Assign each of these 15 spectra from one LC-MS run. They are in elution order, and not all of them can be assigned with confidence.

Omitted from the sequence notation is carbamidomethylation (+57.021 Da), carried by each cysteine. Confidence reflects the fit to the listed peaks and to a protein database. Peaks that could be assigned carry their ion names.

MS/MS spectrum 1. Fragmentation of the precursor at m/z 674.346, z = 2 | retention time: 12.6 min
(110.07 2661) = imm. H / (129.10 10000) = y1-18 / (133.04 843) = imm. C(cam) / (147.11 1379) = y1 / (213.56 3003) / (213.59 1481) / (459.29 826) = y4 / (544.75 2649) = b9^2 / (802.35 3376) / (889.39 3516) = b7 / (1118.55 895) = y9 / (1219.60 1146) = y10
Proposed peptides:
#1 KTCYAQHAQIK (near certain)
Elemental formula: C58H94N18O17S
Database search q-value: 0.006
Species: Dreissena polymorpha

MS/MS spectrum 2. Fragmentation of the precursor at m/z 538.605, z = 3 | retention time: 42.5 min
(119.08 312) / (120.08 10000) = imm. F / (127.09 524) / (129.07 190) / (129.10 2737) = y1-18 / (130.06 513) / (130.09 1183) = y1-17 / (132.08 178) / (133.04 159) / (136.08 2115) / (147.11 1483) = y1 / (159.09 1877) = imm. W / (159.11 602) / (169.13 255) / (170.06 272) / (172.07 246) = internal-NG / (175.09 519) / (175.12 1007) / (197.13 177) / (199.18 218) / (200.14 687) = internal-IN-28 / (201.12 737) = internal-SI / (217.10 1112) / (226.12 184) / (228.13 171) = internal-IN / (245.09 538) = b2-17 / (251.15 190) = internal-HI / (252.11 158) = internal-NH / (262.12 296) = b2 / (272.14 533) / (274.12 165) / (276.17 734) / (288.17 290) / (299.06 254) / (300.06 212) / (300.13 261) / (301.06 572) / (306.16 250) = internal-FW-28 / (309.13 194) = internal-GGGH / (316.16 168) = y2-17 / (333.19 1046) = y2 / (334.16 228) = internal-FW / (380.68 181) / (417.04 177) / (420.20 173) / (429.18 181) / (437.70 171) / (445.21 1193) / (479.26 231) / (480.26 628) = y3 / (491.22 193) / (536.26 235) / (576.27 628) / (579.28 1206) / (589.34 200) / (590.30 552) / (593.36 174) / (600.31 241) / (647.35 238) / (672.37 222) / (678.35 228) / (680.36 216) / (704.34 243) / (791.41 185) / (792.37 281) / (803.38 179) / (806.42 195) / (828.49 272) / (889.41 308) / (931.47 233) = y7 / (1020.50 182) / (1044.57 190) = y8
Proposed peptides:
#1 FNGGGHINHSIFWK (very likely)
Elemental formula: C76H104N22O18
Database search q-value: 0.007
Species: Dreissena polymorpha

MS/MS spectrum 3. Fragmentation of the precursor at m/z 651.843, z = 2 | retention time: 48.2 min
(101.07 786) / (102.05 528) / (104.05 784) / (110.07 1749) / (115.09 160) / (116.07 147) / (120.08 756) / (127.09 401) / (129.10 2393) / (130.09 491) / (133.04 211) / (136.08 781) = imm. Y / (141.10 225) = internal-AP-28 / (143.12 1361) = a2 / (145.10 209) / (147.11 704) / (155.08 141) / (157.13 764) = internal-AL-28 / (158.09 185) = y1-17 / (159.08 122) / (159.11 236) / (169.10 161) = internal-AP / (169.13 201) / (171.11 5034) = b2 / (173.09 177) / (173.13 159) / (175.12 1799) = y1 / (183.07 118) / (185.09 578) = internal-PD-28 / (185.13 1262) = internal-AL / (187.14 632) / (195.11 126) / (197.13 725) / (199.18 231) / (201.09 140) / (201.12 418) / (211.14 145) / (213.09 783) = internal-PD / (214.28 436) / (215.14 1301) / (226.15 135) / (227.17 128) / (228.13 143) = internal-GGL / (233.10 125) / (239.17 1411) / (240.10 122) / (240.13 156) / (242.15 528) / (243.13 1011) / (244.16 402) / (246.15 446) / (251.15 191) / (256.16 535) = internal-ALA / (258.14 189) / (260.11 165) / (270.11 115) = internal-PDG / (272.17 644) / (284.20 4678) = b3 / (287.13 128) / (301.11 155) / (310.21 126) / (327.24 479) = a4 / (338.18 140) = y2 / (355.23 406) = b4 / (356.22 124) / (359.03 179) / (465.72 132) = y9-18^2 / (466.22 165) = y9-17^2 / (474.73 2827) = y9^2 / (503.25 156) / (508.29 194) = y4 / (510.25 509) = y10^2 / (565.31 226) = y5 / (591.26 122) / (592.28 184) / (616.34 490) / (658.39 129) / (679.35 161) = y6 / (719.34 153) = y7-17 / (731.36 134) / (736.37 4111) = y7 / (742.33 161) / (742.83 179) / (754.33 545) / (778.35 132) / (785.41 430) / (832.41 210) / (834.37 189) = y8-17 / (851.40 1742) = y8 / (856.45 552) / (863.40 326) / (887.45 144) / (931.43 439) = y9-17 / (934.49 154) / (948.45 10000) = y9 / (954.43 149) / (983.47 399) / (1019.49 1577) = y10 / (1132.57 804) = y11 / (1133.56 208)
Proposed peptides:
#1 VALAPDGNGGLYR (near certain)
Elemental formula: C57H91N17O18
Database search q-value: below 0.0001
Species: Dreissena polymorpha

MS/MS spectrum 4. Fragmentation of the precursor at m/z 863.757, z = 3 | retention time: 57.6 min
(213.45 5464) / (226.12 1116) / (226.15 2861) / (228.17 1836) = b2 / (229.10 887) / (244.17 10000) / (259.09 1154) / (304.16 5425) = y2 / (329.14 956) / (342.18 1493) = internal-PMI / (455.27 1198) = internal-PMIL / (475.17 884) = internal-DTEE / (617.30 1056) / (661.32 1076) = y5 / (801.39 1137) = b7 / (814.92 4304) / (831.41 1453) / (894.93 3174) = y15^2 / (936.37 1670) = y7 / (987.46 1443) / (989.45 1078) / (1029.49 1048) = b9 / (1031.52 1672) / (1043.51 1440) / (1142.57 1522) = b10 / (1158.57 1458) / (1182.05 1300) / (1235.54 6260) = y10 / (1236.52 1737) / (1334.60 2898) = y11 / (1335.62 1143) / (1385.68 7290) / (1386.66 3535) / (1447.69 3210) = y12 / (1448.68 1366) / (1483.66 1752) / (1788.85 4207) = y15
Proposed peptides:
#1 VKDTEEVPMILVGNKCDLEDER (very likely)
Elemental formula: C108H181N29O40S2
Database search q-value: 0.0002
Species: Dreissena polymorpha

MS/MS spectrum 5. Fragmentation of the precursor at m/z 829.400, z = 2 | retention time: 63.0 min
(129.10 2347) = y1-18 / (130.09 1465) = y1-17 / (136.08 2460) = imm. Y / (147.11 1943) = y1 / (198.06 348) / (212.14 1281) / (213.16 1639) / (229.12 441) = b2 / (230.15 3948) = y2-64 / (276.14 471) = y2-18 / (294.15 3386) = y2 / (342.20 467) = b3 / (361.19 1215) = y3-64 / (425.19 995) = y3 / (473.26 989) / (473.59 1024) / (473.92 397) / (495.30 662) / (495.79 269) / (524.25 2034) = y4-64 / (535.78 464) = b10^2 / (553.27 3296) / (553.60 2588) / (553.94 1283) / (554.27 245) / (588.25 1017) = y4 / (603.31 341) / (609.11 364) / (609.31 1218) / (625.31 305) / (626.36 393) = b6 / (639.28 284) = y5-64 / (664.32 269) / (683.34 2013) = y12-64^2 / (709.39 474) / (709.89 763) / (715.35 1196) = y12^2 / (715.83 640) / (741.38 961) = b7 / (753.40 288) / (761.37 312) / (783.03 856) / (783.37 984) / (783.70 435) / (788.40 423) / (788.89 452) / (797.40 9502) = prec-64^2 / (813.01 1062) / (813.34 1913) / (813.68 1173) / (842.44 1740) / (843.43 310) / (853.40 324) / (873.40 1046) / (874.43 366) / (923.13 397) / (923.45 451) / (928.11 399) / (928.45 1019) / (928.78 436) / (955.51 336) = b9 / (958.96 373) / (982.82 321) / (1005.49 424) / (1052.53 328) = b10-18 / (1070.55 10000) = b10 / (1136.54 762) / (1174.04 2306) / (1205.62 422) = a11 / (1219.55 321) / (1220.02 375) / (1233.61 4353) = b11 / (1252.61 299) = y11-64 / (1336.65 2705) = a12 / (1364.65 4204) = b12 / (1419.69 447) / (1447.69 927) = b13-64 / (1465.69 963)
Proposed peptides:
#1 LDLAGRDLTDYMM[Oxidation]K (near certain)
Elemental formula: C70H116N18O24S2
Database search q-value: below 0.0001

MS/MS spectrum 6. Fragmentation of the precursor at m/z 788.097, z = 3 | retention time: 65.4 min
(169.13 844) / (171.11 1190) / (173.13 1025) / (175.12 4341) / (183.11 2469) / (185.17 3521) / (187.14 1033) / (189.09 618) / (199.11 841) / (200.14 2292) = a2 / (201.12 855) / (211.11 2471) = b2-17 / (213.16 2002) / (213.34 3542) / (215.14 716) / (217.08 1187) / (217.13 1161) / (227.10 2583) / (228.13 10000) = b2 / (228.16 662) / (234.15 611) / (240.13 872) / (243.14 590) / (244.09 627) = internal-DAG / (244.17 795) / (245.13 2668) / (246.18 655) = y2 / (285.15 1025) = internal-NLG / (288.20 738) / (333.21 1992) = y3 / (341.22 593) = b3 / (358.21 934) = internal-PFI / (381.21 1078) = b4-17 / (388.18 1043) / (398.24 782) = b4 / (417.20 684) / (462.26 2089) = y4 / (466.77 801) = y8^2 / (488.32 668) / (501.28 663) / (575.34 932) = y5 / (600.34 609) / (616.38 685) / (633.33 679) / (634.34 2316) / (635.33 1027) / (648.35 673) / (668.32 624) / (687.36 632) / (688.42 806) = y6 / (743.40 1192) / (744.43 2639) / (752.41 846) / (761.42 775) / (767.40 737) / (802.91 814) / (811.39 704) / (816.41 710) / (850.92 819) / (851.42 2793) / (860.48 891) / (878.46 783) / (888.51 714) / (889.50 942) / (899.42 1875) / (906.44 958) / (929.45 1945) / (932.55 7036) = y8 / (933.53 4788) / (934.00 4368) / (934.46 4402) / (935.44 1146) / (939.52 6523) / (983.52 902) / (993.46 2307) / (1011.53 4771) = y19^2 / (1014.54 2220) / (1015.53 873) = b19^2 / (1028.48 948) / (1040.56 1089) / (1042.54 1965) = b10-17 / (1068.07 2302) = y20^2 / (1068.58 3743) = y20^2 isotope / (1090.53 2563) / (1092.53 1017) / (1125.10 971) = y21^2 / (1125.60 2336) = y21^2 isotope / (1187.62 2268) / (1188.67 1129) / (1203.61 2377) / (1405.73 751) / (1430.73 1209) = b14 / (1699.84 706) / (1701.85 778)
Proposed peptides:
#1 INLGVGAYRDDAGKPFILESVK (very likely)
Elemental formula: C107H172N28O32
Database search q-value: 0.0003
Species: Dreissena polymorpha

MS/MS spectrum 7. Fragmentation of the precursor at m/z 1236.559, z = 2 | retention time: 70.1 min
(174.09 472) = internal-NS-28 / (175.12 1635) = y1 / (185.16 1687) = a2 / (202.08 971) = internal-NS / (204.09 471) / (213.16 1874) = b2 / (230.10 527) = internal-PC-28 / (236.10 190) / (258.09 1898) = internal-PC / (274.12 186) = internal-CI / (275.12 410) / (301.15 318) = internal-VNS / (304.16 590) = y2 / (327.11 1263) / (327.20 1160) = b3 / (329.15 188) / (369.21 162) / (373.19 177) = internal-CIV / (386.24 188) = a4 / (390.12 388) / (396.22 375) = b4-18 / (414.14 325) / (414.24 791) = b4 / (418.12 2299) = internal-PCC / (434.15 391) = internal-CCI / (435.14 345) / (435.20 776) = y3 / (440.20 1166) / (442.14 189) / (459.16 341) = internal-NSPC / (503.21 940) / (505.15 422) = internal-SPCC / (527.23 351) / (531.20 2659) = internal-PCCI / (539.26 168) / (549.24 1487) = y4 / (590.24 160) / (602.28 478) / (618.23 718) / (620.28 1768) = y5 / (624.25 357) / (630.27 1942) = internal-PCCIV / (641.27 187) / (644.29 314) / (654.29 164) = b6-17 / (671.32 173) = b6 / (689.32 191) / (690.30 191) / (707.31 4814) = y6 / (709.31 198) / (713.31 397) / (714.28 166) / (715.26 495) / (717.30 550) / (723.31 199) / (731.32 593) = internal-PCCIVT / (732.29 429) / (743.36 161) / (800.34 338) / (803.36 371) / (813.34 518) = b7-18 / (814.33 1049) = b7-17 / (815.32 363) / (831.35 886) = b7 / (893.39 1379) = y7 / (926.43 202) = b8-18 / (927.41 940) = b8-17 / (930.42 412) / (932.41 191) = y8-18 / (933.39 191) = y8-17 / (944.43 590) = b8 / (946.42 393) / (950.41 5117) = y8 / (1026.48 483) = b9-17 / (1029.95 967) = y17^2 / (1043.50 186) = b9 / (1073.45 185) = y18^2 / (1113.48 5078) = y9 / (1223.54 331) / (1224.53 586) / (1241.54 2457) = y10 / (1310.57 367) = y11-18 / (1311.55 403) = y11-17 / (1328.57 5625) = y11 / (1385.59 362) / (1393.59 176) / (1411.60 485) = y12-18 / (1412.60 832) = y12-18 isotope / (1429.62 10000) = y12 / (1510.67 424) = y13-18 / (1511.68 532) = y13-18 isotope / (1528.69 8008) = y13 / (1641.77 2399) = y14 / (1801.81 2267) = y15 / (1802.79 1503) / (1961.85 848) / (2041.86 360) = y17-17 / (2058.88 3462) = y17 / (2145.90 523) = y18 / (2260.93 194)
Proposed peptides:
#1 LVNSPCCIVTSQYGWSANMER (near certain)
Elemental formula: C104H162N30O34S3
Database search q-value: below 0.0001
Species: Dreissena polymorpha

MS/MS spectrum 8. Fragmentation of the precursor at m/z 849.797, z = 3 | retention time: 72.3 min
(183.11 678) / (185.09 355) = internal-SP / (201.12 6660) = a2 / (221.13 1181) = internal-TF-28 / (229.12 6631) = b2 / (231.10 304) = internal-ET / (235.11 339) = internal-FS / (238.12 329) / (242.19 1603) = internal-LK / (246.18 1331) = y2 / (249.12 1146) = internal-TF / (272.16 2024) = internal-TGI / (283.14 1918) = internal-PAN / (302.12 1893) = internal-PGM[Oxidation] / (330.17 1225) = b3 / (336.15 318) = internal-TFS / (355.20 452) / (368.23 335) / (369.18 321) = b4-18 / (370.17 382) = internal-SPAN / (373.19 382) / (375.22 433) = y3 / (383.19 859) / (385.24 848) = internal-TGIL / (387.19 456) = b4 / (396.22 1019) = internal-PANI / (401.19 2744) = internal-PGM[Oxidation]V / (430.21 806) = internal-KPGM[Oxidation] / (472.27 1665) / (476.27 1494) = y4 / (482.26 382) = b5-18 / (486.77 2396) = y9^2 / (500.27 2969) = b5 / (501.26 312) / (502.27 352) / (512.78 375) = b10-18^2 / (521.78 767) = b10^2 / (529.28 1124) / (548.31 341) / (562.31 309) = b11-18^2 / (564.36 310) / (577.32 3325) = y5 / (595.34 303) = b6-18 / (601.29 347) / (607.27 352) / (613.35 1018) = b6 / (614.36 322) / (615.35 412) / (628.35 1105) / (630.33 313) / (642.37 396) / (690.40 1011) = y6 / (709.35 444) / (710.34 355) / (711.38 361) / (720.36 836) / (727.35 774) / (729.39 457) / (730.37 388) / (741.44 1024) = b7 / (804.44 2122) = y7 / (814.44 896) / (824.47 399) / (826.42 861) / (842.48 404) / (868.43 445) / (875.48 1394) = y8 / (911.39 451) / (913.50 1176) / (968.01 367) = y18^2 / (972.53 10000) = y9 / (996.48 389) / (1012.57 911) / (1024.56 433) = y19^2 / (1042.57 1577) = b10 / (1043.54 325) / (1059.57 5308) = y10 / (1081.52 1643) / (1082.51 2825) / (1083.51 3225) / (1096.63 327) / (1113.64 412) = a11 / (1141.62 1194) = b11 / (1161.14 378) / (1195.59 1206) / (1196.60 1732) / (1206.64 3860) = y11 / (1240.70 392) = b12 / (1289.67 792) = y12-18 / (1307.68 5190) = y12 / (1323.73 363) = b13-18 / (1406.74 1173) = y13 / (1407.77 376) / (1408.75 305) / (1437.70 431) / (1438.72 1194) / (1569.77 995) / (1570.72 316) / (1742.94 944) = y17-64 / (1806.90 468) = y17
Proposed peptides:
#1 VETGILKPGM[Oxidation]VVTFSPANITTEVK (near certain)
Elemental formula: C114H191N27O36S
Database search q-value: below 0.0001

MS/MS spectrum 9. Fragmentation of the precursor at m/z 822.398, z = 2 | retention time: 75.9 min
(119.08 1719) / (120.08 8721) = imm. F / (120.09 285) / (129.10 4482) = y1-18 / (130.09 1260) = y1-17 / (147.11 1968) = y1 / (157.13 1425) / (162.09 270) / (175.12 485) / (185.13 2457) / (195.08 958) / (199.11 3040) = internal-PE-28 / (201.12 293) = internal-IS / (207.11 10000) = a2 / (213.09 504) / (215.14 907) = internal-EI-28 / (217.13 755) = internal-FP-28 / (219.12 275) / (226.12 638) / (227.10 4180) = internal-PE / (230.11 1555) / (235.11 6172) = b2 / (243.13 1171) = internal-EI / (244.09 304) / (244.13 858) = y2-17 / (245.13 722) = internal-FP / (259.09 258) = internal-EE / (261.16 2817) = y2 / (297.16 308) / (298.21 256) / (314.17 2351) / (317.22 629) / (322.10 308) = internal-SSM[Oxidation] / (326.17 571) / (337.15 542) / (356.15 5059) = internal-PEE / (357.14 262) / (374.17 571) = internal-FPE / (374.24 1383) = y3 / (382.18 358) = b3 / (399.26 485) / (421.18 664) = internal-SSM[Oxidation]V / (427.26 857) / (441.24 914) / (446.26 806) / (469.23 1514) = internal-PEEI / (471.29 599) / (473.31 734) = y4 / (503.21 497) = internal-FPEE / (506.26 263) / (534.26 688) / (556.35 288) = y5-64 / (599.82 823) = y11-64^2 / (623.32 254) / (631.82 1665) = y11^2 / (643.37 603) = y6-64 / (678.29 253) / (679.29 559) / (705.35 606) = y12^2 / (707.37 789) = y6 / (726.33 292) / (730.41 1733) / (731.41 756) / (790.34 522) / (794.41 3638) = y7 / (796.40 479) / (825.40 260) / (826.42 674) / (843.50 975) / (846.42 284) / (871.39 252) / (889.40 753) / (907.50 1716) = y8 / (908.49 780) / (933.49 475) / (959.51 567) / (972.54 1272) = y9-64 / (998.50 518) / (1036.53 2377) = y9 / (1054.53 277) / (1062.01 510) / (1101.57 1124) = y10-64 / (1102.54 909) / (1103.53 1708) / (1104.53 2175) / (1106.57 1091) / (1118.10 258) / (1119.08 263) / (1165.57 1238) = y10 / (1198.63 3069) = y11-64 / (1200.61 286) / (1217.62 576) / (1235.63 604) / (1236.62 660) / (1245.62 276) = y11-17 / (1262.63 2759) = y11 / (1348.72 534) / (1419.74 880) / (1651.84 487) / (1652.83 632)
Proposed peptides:
#1 SFFPEEISSM[Oxidation]VLNK (very likely)
Elemental formula: C74H114N16O24S
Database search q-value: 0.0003
Species: Dreissena polymorpha

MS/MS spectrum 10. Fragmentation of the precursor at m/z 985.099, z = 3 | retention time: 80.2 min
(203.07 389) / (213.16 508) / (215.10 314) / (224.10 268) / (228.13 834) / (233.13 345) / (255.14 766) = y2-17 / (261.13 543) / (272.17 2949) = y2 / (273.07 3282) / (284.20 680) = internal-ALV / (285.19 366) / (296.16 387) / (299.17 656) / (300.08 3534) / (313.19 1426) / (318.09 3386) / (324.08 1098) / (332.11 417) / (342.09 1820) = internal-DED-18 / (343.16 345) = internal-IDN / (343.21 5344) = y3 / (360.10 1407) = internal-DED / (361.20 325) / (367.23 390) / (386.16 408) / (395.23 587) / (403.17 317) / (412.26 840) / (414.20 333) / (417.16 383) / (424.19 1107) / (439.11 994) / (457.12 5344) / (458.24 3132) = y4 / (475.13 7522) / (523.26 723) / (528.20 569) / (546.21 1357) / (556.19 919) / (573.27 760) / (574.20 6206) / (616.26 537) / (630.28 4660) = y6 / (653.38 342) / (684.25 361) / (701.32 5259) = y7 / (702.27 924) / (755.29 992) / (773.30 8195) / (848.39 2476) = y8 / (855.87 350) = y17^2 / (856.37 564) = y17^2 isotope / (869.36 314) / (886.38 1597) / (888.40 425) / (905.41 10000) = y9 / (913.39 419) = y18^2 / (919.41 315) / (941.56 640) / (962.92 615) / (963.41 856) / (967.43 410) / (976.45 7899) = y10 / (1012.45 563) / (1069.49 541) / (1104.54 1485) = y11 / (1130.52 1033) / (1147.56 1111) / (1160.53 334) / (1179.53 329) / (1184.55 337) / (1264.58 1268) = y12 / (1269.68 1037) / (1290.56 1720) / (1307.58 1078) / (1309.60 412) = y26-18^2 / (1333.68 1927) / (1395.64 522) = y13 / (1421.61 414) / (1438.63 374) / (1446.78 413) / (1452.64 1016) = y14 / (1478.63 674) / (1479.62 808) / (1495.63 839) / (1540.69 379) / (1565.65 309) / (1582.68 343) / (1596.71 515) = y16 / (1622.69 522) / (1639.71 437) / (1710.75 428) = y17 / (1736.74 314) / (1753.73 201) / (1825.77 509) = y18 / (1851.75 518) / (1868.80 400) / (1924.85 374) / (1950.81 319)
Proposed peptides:
#1 [Acetyl]-CDEDVAALVIDNGSGMCKAGFAGDDAPR (near certain)
Elemental formula: C120H189N35O46S3
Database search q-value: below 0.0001
Species: Dreissena polymorpha

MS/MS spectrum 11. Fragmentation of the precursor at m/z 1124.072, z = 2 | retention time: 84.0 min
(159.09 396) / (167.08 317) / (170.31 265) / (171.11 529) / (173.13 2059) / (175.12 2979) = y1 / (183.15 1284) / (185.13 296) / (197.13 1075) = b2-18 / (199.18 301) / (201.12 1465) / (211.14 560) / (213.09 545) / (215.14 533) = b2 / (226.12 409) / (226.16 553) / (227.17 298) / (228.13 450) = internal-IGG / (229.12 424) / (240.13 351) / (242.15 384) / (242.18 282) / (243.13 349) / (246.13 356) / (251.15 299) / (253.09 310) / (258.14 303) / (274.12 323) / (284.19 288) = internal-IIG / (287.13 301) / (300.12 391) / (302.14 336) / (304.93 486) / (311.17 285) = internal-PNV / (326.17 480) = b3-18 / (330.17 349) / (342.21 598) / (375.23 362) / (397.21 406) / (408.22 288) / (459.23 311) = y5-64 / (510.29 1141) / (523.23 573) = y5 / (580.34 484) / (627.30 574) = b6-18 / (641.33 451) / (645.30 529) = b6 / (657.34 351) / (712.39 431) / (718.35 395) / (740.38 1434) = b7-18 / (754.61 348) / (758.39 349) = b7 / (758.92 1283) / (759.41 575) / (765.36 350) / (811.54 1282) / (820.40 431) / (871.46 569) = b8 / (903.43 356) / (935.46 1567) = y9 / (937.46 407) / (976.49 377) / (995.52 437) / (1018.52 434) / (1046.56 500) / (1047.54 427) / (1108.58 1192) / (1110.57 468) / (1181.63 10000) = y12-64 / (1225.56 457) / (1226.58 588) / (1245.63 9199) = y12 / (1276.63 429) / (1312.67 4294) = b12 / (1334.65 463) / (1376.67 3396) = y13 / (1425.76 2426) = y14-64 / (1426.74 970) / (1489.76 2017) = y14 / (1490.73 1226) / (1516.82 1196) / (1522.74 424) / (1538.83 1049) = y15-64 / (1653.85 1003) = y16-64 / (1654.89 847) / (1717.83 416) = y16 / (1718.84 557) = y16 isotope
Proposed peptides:
#1 LTESVDLLMPNVGEIIGGSM[Oxidation]R (very likely)
Elemental formula: C95H163N25O33S2
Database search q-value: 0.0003
Species: Dreissena polymorpha

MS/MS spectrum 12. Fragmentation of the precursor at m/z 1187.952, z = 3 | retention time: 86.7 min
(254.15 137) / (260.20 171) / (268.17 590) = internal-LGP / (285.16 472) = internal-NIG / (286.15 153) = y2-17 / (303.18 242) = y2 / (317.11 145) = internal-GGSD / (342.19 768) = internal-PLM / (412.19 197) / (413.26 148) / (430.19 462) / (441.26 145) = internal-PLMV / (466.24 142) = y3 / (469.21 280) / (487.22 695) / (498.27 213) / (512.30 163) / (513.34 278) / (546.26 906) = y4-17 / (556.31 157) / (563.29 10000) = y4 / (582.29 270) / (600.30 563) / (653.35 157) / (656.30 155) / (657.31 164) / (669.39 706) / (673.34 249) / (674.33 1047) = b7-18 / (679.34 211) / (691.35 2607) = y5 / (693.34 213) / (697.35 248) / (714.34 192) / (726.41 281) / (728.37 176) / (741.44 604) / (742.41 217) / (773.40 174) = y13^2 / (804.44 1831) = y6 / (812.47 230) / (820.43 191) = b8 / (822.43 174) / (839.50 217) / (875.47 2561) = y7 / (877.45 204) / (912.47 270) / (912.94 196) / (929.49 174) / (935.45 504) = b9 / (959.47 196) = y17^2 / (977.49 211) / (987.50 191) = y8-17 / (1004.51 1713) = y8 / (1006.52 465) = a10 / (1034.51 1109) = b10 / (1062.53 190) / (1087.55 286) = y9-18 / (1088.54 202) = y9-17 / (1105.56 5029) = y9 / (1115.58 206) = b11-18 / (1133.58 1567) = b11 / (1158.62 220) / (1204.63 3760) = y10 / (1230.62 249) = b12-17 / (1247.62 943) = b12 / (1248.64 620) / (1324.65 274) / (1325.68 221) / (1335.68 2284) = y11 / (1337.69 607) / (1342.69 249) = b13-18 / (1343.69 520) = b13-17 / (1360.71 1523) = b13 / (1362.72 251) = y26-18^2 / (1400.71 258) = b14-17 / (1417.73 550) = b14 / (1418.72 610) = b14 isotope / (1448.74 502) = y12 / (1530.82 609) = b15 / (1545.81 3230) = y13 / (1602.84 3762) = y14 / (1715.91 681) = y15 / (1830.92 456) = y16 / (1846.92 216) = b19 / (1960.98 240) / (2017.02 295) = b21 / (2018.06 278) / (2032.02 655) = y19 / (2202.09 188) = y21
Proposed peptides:
#1 GFSGETIKDVVNIGIGGSDLGPLMVTEALQPYQR (near certain)
Elemental formula: C157H253N41O51S
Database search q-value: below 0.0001
Species: Dreissena polymorpha

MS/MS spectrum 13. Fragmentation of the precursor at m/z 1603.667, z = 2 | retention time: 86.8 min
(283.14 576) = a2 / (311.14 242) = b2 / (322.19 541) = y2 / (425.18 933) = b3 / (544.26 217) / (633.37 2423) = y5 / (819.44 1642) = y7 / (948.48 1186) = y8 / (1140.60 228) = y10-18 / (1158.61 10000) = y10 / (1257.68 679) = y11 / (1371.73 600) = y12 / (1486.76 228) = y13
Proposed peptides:
#1 FYNFLDDDDDDDDDDNVPIEGEPTLFR (very likely)
Elemental formula: C139H192N32O56
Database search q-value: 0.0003
Species: Dreissena polymorpha

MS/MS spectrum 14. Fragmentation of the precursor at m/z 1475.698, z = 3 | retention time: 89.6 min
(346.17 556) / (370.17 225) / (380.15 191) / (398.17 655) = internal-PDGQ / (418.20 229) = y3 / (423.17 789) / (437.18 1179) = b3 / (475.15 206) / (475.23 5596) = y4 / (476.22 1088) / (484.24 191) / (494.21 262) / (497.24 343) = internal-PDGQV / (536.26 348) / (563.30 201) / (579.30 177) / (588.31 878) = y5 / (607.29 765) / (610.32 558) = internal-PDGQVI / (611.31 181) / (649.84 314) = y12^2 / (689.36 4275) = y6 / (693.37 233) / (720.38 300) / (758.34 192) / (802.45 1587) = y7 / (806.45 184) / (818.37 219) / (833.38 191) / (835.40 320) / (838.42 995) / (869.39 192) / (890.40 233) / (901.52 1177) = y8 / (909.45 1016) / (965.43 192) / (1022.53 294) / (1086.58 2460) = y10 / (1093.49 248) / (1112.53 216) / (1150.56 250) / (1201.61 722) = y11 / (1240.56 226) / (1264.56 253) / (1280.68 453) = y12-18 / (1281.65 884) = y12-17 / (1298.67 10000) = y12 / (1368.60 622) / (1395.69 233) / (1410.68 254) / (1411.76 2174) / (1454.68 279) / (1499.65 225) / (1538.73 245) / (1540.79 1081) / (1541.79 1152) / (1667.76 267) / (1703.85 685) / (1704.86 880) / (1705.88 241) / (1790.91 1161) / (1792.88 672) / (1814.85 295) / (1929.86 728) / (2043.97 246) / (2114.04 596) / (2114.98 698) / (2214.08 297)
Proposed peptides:
#1 LCYAALDFEQEM[Oxidation]EVAAKSSTVEKSYEMPDGQVITIGNER (likely)
#2 LCYAALDFEQEMEVAAKSSTVEKSYEM[Oxidation]PDGQVITIGNER (long shot)
These differ only in where the modification sits.
Species: Dreissena polymorpha

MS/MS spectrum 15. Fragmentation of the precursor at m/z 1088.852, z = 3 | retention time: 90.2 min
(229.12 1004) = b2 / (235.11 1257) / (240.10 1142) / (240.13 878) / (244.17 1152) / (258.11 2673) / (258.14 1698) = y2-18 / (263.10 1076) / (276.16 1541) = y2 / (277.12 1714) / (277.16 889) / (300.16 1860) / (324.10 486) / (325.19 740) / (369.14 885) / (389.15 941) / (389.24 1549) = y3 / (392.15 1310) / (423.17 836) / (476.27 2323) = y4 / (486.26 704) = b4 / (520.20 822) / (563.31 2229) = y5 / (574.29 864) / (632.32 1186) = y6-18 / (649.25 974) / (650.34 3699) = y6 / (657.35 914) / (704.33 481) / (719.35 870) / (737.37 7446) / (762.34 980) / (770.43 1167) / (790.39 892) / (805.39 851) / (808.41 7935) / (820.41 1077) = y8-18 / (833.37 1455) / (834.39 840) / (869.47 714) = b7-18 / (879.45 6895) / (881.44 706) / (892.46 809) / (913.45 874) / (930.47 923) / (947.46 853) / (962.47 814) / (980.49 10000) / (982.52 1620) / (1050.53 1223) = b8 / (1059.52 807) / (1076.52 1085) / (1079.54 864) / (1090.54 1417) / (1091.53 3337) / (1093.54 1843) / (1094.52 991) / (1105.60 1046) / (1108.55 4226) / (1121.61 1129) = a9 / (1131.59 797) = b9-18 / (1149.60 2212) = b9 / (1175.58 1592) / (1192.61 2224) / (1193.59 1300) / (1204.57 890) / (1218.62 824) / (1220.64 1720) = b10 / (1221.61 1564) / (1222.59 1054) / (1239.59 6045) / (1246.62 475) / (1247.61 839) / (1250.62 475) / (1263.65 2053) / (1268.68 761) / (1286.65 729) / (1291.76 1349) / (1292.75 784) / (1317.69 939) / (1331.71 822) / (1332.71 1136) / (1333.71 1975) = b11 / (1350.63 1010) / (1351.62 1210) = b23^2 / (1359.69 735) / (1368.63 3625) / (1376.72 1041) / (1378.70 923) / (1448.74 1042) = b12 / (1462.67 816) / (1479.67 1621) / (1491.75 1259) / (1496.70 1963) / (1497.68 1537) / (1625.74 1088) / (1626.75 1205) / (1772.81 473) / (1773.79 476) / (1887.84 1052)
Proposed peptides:
#1 DIKEKLCYVALDFDQEM[Oxidation]QIASTSSSLEK (very likely)
Elemental formula: C140H226N34O51S2
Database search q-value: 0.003
Species: Dreissena polymorpha

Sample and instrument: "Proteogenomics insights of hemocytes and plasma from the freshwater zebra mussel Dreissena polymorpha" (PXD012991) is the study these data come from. Taxonomy: Dreissena polymorpha. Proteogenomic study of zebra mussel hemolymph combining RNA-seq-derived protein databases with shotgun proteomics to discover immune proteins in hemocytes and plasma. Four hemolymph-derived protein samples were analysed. Cleaved with trypsin. The mass spectrometer used for acquisition was Q Exactive.